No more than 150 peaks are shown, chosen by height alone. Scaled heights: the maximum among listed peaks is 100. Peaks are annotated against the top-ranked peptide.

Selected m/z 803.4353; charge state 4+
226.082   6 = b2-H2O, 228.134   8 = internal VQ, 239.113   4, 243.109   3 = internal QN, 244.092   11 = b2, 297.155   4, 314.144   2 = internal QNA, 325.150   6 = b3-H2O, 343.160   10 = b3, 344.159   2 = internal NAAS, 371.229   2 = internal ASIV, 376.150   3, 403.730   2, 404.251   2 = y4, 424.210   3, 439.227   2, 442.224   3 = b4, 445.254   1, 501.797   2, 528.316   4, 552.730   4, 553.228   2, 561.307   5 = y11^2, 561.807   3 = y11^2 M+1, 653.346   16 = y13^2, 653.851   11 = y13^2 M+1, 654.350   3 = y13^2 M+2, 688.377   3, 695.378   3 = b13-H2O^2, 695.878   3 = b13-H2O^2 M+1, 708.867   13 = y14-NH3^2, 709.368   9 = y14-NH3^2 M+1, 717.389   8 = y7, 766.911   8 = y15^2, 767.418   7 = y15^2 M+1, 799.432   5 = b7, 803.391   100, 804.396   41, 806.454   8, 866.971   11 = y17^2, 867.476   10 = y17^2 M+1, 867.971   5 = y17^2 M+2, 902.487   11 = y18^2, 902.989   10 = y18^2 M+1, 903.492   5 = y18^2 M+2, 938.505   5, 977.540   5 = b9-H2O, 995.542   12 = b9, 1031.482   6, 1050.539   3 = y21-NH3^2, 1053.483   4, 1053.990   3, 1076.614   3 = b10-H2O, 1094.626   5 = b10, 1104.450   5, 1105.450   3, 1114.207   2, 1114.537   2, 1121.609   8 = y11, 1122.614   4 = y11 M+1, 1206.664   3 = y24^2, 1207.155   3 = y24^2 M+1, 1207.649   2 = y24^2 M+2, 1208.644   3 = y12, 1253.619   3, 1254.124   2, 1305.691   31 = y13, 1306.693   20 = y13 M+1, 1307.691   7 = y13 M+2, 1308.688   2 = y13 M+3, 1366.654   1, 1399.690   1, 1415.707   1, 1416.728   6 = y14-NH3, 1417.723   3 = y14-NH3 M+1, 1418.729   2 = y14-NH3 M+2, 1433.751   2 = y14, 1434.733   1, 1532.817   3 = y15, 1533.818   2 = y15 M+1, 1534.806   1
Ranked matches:
1. ENVVQKTPVVQNAASIVQPSPAHVGQQGLSK	0.99
Theoretical neutral mass: 3209.7157 Da; Precursor error: -1.1 ppm; Explained intensity: 60%; Taxon: Mus musculus

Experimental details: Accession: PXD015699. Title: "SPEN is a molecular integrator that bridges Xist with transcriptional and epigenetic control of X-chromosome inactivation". The sample originates from Mus musculus. Conditions of this sample: material: nuclear extract; extract: GFP-trap immunoprecipitate. The peptides result from digestion with trypsin. MS instrument: Q Exactive HF-X | fragmentation: HCD.